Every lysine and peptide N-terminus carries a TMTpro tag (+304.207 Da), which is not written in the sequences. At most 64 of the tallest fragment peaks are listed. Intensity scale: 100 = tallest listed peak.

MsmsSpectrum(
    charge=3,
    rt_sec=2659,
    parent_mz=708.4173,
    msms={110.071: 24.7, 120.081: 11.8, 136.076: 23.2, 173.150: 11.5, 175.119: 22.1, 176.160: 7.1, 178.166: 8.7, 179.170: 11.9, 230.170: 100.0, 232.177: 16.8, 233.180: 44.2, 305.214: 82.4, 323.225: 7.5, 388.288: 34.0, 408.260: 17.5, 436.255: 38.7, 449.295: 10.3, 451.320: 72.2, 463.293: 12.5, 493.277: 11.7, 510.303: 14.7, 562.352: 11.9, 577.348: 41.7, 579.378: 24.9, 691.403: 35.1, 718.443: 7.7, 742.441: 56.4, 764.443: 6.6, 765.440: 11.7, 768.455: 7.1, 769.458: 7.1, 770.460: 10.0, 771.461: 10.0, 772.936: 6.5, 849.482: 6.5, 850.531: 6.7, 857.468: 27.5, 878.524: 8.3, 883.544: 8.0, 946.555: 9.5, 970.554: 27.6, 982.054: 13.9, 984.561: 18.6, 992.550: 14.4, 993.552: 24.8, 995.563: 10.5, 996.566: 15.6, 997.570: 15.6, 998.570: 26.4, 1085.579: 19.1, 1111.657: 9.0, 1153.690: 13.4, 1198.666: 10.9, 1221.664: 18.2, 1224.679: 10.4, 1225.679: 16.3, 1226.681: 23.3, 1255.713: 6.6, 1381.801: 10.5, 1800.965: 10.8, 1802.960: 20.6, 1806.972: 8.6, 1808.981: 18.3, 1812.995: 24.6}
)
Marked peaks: 451.320 y_1 | 579.378 y_2 | 742.441 y_3 | 857.468 y_4 | 970.554 y_5 | 1085.579 y_6 | 1198.666 y_7 | 436.255 b_1 | 493.277 b_2 | 463.293 b_3^2 | 1153.690 b_5 | 577.348 b_5^2 | 1381.801 b_7 | 691.403 b_7^2 | 772.936 b_8^2 | 562.352 y_2-NH3 | 408.260 a_1 | 718.443 GKID internal | 136.076 Y immonium | 305.214 whole tag
Leading candidate: MGKIDIDYQK (very high)
Chemical formula: C77[13C]21H162N16[15N]6O26S
Precursor mass error: +1.1 ppm
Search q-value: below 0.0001
Source protein: Splicing factor 3B subunit 2 (SF3B2, Q13435)
Observed mass: 2122.230 Da

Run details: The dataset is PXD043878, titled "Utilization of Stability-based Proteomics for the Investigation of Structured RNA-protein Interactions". Material from Homo sapiens was analysed. Experimental condition: strain: LNCaP; material: nuclear lysate. Digestion: trypsin. Setup: Orbitrap Exploris 480, HCD.